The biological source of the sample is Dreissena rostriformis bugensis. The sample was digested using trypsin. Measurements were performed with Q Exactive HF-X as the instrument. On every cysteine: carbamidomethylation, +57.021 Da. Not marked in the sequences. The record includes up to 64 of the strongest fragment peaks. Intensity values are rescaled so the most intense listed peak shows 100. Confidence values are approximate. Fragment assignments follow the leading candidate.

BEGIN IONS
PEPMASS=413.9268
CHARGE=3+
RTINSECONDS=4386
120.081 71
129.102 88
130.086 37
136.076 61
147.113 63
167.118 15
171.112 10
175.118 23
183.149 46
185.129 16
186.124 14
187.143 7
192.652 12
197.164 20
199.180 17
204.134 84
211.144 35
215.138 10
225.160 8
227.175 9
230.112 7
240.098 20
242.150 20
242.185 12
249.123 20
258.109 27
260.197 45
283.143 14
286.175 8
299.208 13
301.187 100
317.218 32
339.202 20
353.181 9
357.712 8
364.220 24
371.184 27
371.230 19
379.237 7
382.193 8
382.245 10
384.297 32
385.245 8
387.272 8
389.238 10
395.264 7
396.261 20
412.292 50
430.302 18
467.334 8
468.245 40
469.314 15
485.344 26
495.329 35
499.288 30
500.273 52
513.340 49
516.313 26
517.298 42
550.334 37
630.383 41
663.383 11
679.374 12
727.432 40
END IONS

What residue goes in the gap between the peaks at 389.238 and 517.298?
Gap 128.060: glutamine (Q), residue mass 128.059.

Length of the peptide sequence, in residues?
11 residues long.

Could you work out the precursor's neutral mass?
1238.759 Da = 3 × (m/z − 1.00728).

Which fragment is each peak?
147.11 y1
260.20 y2
389.24 y3
517.30 y4
630.38 y5
727.43 y6
364.22 y6++
242.19 b2
299.21 b3
412.29 b4
513.34 b5
129.10 y1-H2O
130.09 y1-NH3
371.23 y3-H2O
499.29 y4-H2O
500.27 y4-NH3
225.16 b2-NH3
395.26 b4-NH3
495.33 b5-H2O
384.30 a4
485.34 a5
339.20 int(PLQ)
385.25 int(LGIT)
468.25 int(PLQE)

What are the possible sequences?
KLGITPLQEIK
Est. probability: 99%

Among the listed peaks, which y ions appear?
y1, y2, y3, y4, y5 and y6.

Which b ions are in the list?
b2, b3, b4 and b5.

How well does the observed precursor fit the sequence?
m/z (calc) = 413.9272; error = -1.0 ppm.

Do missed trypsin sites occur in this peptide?
Number missed: 1, directly after K1.